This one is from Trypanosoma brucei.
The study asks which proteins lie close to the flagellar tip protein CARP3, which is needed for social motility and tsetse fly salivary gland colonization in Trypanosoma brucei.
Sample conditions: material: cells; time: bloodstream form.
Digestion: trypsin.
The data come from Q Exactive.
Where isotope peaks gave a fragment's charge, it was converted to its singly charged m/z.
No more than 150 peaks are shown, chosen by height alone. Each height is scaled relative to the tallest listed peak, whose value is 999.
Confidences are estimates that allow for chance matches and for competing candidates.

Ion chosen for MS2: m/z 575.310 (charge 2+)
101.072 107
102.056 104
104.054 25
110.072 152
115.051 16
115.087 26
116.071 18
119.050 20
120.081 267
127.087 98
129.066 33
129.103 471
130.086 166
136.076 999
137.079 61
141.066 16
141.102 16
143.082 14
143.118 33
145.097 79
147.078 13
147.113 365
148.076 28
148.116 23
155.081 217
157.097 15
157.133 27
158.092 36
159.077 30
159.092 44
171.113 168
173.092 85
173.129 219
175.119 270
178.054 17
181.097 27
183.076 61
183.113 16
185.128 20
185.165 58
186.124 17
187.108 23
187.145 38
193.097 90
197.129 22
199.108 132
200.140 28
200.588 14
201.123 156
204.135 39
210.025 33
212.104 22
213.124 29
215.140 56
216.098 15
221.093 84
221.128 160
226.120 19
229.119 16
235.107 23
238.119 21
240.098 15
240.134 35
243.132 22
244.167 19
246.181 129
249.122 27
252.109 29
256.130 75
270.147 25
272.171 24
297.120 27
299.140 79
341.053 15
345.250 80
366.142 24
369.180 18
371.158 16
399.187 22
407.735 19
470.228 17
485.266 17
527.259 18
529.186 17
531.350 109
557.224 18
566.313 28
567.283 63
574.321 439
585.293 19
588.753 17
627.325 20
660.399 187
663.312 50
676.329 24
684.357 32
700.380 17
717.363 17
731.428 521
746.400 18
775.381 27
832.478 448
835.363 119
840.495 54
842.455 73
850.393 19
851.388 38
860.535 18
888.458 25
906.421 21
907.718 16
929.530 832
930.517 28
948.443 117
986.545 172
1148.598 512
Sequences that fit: {"YGPTAESVVVK": 0.99}
Molecular formula: C52H84N12O17; Monoisotopic mass: 1148.6077 Da; Cleavages seen: 9 of 10; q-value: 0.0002; Precursor neutral mass: 1148.605 Da
Labelled peaks: {"147.113": "y1", "246.181": "y2", "345.250": "y3", "531.350": "y5", "660.399": "y6", "731.428": "y7", "832.478": "y8", "929.530": "y9", "986.545": "y10", "221.093": "b2", "129.103": "y1-H2O", "130.086": "y1-NH3", "407.735": "y8-H2O++", "485.266": "y10-NH3++", "193.097": "a2", "127.087": "GP-CO internal", "145.097": "TA-CO internal", "155.081": "GP internal", "171.113": "PT-CO internal", "173.092": "TA internal", "181.097": "PT-H2O internal", "187.108": "SV internal", "199.108": "PT internal", "238.119": "GPT-H2O internal", "256.130": "GPT internal", "270.147": "PTA internal", "399.187": "PTAE internal", "102.056": "imm. E", "136.076": "imm. Y", "137.079": "imm. Y isotope", "148.116": "y1 isotope"}